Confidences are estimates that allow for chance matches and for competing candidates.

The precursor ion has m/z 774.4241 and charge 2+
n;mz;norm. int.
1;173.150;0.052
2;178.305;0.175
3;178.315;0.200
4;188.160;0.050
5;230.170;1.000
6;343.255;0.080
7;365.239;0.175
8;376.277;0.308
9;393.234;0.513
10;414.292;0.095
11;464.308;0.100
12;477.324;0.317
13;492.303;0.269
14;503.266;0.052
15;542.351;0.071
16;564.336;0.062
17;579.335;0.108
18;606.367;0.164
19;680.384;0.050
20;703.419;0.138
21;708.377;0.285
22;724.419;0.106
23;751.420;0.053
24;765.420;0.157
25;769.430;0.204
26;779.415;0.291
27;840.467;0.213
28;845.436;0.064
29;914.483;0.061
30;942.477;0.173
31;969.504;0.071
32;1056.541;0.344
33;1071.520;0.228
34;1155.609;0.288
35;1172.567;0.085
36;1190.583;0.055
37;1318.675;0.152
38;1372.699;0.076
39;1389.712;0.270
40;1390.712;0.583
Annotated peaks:
230.170 → tag ion
365.239 → a1
376.277 → y1
393.234 → b1
464.308 → a2
477.324 → y2
492.303 → b2
579.335 → b3
606.367 → y3
680.384 → a4
708.377 → b4
751.420 → y4-18
765.420 → prec-18(2+)
769.430 → y4
779.415 → b5
840.467 → y5
914.483 → a6
942.477 → b6
969.504 → y6
1056.541 → y7
1071.520 → b7
1155.609 → y8
1172.567 → b8
Likeliest peptide: (tmt)-YVSEAYETK(tmt) (0.99)
Modified residues: a TMT 6/10/11-plex tag on the N-terminus and a TMT 6/10/11-plex tag on K9 | Formula: C65[13C]8H112N12[15N]2O22 | Calculated mass: 1546.8285 Da | Error: +3.3 ppm | Bonds covered: 8 of 8

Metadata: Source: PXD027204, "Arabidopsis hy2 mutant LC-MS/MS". The sample comes from Arabidopsis thaliana. Sample conditions: strain: Col-4; material: seedlings; genotype: wild type; medium: half-strength Murashige and Skoog, 1% sucrose, agar; fraction: 5. Protease: trypsin. Spectra were acquired by HCD fragmentation; the instrument was Orbitrap Fusion Lumos.